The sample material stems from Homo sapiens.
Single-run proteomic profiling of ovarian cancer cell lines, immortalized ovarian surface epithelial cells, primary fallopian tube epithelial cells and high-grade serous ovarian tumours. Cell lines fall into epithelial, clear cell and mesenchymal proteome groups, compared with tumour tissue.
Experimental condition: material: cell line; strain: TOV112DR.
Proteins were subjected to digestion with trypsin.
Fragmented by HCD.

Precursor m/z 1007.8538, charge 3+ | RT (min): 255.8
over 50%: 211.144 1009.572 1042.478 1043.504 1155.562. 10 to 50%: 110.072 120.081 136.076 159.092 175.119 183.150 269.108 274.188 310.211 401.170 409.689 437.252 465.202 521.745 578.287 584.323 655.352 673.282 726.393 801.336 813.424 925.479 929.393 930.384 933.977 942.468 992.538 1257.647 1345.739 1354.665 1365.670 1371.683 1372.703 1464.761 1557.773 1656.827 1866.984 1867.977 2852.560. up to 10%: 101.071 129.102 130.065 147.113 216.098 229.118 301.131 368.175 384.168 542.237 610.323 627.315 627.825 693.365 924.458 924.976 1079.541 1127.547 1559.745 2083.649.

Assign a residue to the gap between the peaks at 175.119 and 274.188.
Gap 99.069: valine (V), residue mass 99.068.

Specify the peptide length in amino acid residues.
Residue count: 26.

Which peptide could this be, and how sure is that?
HMVSSMQQILPIVWNTLTESAAFYVR (99%)

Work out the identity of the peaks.
175.119	y1
274.188	y2
437.252	y3
584.323	y4
655.352	y5
726.393	y6
813.424	y7
942.468	y8
1043.504	y9
1257.647	y11
1371.683	y12
1557.773	y13
1656.827	y14
1866.984	y16
933.977	y16²⁺
269.108	b2
368.175	b3
542.237	b5
673.282	b6
801.336	b7
401.170	b7²⁺
929.393	b8
465.202	b8²⁺
1042.478	b9
521.745	b9²⁺
1155.562	b10
578.287	b10²⁺
1464.761	b13
924.458	y8-H2O
1354.665	y12-NH3
925.479	y16-NH3²⁺
924.976	b16-NH3²⁺
1365.670	b24-H2O²⁺
183.150	int. LP-CO
211.144	int. LP
216.098	int. NT
301.131	int. WN
310.211	int. PIV
101.071	Q immonium
110.072	H immonium
120.081	F immonium
136.076	Y immonium
159.092	W immonium
1867.977	y16+i

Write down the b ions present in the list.
b2, b3, b5, b6, b7, b8, b9, b10 and b13.

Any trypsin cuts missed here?
No missed cleavages.

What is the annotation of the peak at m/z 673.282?
m/z 673.282 is labelled b6, which refers to the first 6 residues (HMVSSM), charge 1+.